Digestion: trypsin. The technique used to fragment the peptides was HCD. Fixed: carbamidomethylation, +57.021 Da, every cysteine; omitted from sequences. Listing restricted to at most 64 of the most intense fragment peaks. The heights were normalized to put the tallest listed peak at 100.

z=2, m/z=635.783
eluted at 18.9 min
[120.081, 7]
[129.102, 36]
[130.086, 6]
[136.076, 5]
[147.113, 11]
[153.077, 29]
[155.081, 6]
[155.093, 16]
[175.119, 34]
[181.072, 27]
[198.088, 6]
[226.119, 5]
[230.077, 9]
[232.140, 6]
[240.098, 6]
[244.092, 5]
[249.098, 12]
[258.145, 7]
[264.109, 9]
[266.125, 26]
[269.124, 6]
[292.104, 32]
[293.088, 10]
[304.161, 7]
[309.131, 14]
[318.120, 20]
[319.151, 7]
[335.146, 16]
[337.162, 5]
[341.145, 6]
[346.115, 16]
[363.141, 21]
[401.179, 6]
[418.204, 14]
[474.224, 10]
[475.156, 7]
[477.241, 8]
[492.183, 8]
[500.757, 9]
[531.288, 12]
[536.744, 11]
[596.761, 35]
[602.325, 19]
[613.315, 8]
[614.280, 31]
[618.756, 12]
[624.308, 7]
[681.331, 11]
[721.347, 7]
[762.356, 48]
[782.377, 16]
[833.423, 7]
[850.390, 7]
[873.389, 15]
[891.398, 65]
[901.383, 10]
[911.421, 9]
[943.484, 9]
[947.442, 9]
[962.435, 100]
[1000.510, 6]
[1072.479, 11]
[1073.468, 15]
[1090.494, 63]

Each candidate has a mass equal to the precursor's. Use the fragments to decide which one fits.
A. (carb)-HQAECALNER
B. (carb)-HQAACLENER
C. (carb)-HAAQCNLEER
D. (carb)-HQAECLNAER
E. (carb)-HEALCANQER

Best fit: A
b and y ions matched: 11 for A, 8 for B, 5 for C, 9 for D and 4 for E.

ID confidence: 0.99
What each peak is:
962.435,y8
891.398,y7
1090.494,y9
762.356,y6
175.119,y1
292.104,b2-NH3
153.077,a1
181.072,b1
363.141,b3-NH3
602.325,y5
1073.468,y9-NH3
873.389,y7-H2O
309.131,b2
418.204,y3
531.288,y4
536.744,y9-H2O++
1072.479,y9-H2O
492.183,b4-NH3
304.161,y2
401.179,y3-NH3
244.092,int(NE)